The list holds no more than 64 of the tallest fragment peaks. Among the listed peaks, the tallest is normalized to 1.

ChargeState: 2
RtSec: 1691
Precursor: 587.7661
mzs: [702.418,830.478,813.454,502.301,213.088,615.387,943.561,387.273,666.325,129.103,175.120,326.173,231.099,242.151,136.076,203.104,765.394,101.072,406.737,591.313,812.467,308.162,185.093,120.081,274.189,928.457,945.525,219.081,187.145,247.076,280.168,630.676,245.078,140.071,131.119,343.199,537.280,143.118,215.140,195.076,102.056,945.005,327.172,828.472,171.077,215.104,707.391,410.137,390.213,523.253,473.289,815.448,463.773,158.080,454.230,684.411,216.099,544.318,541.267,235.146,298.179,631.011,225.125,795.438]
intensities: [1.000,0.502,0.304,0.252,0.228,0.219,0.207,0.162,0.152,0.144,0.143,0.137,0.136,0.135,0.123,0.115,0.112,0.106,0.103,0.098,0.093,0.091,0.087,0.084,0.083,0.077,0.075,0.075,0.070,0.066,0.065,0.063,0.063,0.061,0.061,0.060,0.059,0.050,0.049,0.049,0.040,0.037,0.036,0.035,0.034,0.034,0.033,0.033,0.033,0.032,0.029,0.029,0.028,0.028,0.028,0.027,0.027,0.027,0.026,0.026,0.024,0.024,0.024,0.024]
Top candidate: DMYVEFGGTR (90%)
Chemical formula: C51H75N13O17S
Theoretical neutral mass: 1173.5125 Da
Backbone bonds with an ion: 6 of 9
Measured neutral mass: 1173.518 Da
Residues whose order the peaks leave open: D1-M2, G7-T9
Identified fragments: 666.33 -> y6, 175.12 -> y1, 136.08 -> Y immonium, 765.39 -> y7, 120.08 -> F immonium, 928.46 -> y8, 219.08 -> a2, 247.08 -> b2, 537.28 -> y5, 102.06 -> E immonium, 410.14 -> b3, 390.21 -> y4
Probably mixed in: ETLQSLDIVR, 2+, precursor 587.33. Ions: 231.10 -> b2, 274.19 -> y2, 387.27 -> y3, 502.30 -> y4, 615.39 -> y5, 702.42 -> y6, 830.48 -> y7, 943.56 -> y8

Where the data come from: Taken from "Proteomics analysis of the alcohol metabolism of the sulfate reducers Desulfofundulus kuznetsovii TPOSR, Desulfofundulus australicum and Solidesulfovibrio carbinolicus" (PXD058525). Experimental condition: material: cells; genotype: wild type; treatment: electron donor: methanol; dose: 20 mM; medium: sulfate basal medium with cobalt and vitamin B12; time: mid-exponential phase. Proteins were subjected to digestion with trypsin. Which instrument and fragmentation? Orbitrap Exploris 480 and HCD.